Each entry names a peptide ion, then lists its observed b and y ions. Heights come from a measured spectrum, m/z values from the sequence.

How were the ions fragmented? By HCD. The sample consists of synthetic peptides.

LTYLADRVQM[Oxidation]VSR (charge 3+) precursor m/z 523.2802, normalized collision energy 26
215.139: 14% b2+
378.202: 3% b3+
446.245: 4% y7++
503.759: 6% y8++
539.277: 42% y9++
595.819: 37% y10++
677.350: 100% b6+
727.875: 32% y12++

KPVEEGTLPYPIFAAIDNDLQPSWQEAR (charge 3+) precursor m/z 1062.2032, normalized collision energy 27
175.119: 3% y1+
246.156: 7% y2+
375.199: 8% y3+
437.214: 2% y7++
503.257: 10% y4+
606.319: 6% b11++
662.861: 3% b12++
736.395: 3% b13++
741.378: 2% b7+
771.914: 8% b14++
776.369: 4% y6+
807.432: 11% b15++
854.462: 20% b8+
873.421: 100% y7+
978.509: 5% b18++
1001.480: 16% y8+
1036.023: 5% b19++
1092.565: 4% b20++
1114.564: 32% y9+
1156.594: 4% b21++
1222.616: 3% y21++
1229.591: 5% y10+
1324.715: 12% b12+
1343.634: 8% y11+
1458.661: 12% y12+
1471.783: 4% b13+
1542.820: 4% b14+
1571.745: 4% y13+
1613.857: 6% b15+
1642.782: 3% y14+
1726.941: 3% b16+
1841.968: 3% b17+

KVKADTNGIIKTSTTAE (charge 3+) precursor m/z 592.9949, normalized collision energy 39
148.060: 100% y1+
219.098: 34% y2+
228.171: 9% b2+
356.266: 4% b3+
407.725: 2% b8++
427.303: 3% b4+
464.267: 3% b9++
542.330: 6% b5+
635.380: 1% b12++
643.377: 3% b6+
737.368: 5% y7+
757.420: 2% b7+
814.442: 13% b8+
850.452: 6% y8+
927.526: 12% b9+
1040.610: 9% b10+

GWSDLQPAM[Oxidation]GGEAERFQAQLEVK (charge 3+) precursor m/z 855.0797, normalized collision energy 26
147.113: 1% y1+
244.108: 8% b2+
246.181: 2% y2+
331.140: 2% b3+
446.167: 4% b4+
559.251: 6% b5+
687.310: 6% b6+
781.402: 4% y14++
854.920: 25% y15++
890.438: 4% y16++
938.965: 100% y17++
1002.994: 18% y18++
1059.536: 7% y19++
1117.050: 7% y20++
1160.566: 15% y21++

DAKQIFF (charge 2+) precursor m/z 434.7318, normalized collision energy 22
166.086: 100% y1+
187.071: 7% b2+
278.658: 1% b5++
313.155: 50% y2+
315.166: 4% b3+
352.192: 8% b6++
377.218: 2% y6++
443.225: 12% b4+
554.297: 1% y4+
556.309: 92% b5+
682.392: 21% y5+
703.377: 60% b6+

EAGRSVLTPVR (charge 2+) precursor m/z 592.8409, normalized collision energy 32
175.119: 96% y1+
201.087: 8% b2+
371.240: 28% y3+
414.210: 11% b4+
456.251: 5% b9++
472.288: 17% y4+
492.801: 6% y9++
528.320: 100% y10++
585.372: 32% y5+
600.310: 6% b6+
684.440: 13% y6+
713.394: 14% b7+
771.472: 51% y7+
814.442: 43% b8+
1010.563: 40% b10+

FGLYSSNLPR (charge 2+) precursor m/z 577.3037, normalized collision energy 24
175.119: 2% y1+
205.097: 29% b2+
272.172: 27% y2+
318.181: 48% b3+
385.256: 5% y3+
418.717: 8% y7++
475.259: 12% y8++
481.245: 8% b4+
499.299: 9% y4+
503.769: 2% y9++
586.331: 29% y5+
673.363: 100% y6+
836.426: 96% y7+
882.436: 4% b8+
949.510: 12% y8+
1006.532: 18% y9+

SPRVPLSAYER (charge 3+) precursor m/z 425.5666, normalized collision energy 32
175.119: 25% y1+
185.092: 2% b2+
220.634: 8% b4++
234.116: 2% y3++
269.161: 29% b5++
304.162: 13% y2+
325.703: 2% b6++
341.193: 14% b3+
369.219: 2% b7++
440.262: 100% b4+
467.225: 45% y3+
537.314: 3% b5+
538.262: 35% y4+
545.804: 2% y9++
594.330: 6% y10++
625.294: 100% y5+
650.398: 17% b6+
737.430: 5% b7+
738.378: 7% y6+
808.468: 2% b8+
835.431: 2% y7+

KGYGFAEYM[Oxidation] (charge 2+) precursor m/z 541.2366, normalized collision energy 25
166.053: 100% y1+
186.124: 2% b2+
329.117: 72% y2+
349.187: 5% b3+
377.182: 1% b7++
406.208: 3% b4+
458.159: 5% y3+
458.714: 2% b8++
529.196: 13% y4+
553.277: 24% b5+
624.314: 19% b6+
676.265: 2% y5+
733.286: 2% y6+
753.357: 59% b7+
896.349: 1% y7+
916.420: 73% b8+

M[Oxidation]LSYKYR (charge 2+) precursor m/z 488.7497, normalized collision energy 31
175.119: 10% y1+
261.127: 18% b2+
338.182: 14% y2+
348.159: 6% b3+
358.690: 15% y5++
415.232: 9% y6++
466.277: 14% y3+
629.341: 30% y4+
716.373: 100% y5+
829.457: 15% y6+